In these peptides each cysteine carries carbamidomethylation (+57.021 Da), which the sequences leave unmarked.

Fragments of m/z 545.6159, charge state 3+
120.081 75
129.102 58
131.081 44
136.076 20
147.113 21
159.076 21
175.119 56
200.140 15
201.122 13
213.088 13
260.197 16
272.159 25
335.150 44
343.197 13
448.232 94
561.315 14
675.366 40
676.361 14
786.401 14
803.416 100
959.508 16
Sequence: SAIAFGEGVGANIICR (secure)
Calculated mass: 1633.8246 Da
Error: +0.8 ppm
Bonds covered: 10 of 15
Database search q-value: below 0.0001
Observed mass: 1633.826 Da
Order taken from the database: S1-A2, F5-E7, G8-V9, G10-A11
Ions assigned: 175.119 y1, 335.150 y2, 448.232 y3, 561.315 y4, 675.366 y5, 803.416 y7, 959.508 y9, 159.076 b2, 272.159 b3, 343.197 b4, 131.081 a2, 120.081 immonium F

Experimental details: The biological source of the sample is Caenorhabditis elegans. The study asks how C. elegans encodes a learned salt concentration, and seeks neuronal targets of the kinase PKC-1. Neuron-specific proteins were biotinylated by pan-neuronal TurboID and enriched with streptavidin. Total and phosphopeptide profiles were then compared between pkc-1 loss-of-function mutants and worms expressing gain-of-function pkc-1 pan-neuronally, in triplicate. Young adult worms sonicated in PTS buffer; biotinylated proteins enriched on streptavidin agarose; reduced, alkylated, trypsin digested, detergent removed, C18 desalted. Sample conditions: material: whole animals, neuronal proteins labelled by TurboID; genotype: pan-neuronal pkc-1(A160E) gain of function; pan-neuronal TurboID; time: young adult; extract: streptavidin-enriched proteins, total peptides. Peptides were generated by digestion with trypsin. Fragmentation by HCD; spectra measured on Q Exactive HF.